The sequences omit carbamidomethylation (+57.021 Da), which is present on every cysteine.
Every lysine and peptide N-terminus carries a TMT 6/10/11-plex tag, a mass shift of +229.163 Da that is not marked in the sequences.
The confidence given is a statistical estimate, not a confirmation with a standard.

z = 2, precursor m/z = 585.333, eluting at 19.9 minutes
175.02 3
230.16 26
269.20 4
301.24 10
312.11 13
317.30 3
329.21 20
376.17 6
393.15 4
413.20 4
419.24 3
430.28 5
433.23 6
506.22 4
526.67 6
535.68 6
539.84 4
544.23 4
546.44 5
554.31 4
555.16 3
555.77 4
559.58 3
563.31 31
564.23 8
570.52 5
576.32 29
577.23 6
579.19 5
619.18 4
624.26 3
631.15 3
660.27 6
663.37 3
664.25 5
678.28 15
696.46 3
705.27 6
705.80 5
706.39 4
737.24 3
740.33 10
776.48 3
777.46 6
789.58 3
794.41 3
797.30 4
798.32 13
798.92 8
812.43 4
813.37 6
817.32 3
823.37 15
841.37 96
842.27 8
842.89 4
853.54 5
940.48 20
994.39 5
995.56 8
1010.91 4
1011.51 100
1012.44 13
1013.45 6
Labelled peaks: 175.02 (y1); 301.24 (a1); 312.11 (y3-NH3); 329.21 (b1 or y3); 430.28 (b2); 576.32 (precursor-H2O(2+)); 660.27 (b4-H2O); 678.28 (b4); 740.33 (y6); 823.37 (b5-H2O or y7-H2O); 841.37 (y7); 842.27 (y7 M+1); 995.56 (b7)
Proposed peptides:
1. VTFTYPGR, very strong
Elemental formula: C52[13C]4H85N12[15N]O14
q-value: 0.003
Protein match: ATP-dependent lipid A-core flippase (msbA, P60753)
Measured neutral mass: 1168.651 Da
Order not fixed by the main ion series: F3-T4, Y5-G7

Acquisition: The biological material was derived from Escherichia coli. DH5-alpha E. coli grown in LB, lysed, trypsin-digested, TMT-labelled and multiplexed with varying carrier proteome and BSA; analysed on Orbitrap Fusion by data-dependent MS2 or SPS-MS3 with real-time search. Sample details: strain: DH5-alpha; material: cell lysate digest; medium: LB broth. The protease here was trypsin. How were the spectra acquired? On Orbitrap Fusion, using CID. The fragment scans are low resolution (about ±0.5 m/z).